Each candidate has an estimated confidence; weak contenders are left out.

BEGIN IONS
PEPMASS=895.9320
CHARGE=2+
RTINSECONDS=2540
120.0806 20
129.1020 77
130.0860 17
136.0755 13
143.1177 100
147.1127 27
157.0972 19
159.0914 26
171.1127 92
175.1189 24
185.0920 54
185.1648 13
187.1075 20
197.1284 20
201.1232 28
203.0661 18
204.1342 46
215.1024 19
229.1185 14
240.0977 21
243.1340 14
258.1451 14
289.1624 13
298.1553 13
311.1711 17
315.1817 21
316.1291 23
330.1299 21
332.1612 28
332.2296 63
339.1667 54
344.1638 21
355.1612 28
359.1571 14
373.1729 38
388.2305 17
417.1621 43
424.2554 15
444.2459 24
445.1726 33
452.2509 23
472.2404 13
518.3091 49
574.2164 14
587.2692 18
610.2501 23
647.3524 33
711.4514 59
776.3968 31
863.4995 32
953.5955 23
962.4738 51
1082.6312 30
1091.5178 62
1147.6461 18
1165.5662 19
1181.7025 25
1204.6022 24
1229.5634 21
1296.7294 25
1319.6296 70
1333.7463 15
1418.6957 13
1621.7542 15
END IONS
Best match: GLSDVDIEWEEWKGK, firm, 99%
Formula: C81H119N19O27 | Calculated mass: 1789.8523 Da | Precursor error: -1.6 ppm | Intensity explained: 63% | Backbone bonds with an ion: 13 of 14 | Precursor neutral mass: 1789.849 Da | Order not shown by the fragments: G1-L2
Labelled peaks:
mz,ion
129.1020,y1-H2O
130.0860,y1-NH3
143.1177,a2
147.1127,y1
159.0914,imm W
171.1127,b2
187.1075,y2-NH3
201.1232,internal LS
203.0661,internal SD
204.1342,y2
215.1024,internal DV
229.1185,internal DI
243.1340,internal IE
258.1451,b3
315.1817,internal WK
316.1291,internal EW
330.1299,internal DVD
332.2296,y3
355.1612,b4-H2O
373.1729,b4
417.1621,internal SDVD
444.2459,a5
445.1726,internal EWE
472.2404,b5
518.3091,y4
574.2164,internal EWEE
587.2692,b6
647.3524,y5
776.3968,y6
962.4738,y7
1091.5178,y8
1204.6022,y9
1319.6296,y10
1418.6957,y11

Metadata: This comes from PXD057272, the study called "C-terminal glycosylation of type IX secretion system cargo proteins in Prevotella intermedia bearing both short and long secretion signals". The sample was taken from Prevotella intermedia ATCC 25611 = DSM 20706. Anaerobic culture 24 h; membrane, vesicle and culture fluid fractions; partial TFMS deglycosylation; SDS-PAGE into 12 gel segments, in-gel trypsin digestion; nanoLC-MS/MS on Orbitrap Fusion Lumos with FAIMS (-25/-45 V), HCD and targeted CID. Recorded for this sample: strain: ATCC 25611; medium: brain-heart infusion and tryptic soy broth with hemin, vitamin K and cysteine; time: 24 h growth. Digestion protease: trypsin. Instrument of acquisition: Orbitrap Fusion Lumos.